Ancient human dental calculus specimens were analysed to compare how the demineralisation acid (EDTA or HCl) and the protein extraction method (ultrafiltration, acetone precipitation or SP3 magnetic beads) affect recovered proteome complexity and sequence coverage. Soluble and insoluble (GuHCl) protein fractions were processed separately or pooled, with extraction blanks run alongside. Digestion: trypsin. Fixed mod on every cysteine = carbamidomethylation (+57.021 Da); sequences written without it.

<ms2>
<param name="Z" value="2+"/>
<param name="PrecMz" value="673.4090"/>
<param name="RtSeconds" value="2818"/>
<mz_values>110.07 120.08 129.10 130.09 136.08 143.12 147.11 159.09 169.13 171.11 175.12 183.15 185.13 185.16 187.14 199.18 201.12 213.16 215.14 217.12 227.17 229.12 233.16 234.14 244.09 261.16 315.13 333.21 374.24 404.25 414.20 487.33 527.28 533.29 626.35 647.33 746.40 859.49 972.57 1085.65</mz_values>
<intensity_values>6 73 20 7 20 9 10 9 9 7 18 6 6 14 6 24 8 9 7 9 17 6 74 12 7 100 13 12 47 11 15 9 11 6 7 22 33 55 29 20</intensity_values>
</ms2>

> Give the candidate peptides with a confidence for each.
LFLILVNEAVSK
Estimated confidence: confident, 99%
Other contenders: none in contention

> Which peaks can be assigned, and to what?
immonium F at 120.08, y1-H2O at 129.10, y1-NH3 at 130.09, int(AV-CO) at 143.12, y1 at 147.11, int(AV) at 171.11, int(LV-CO) at 185.16, int(LI-CO) at 199.18, int(LV) at 213.16, y2-NH3 at 217.12, int(LI) at 227.17, a2 at 233.16, y2 at 234.14, int(NE) at 244.09, b2 at 261.16, int(NEA) at 315.13, y3 at 333.21, b3 at 374.24, y4 at 404.25, int(VNEA) at 414.20, b4 at 487.33, y5 at 533.29, y6 at 647.33, y7 at 746.40, y8 at 859.49, y9 at 972.57, y10 at 1085.65

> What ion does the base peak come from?
m/z 261.16 is assigned as b2, that is, the first 2 residues (LF), charge 1+.

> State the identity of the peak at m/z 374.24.
m/z 374.24 is b3: the first 3 residues (LFL), charge 1+.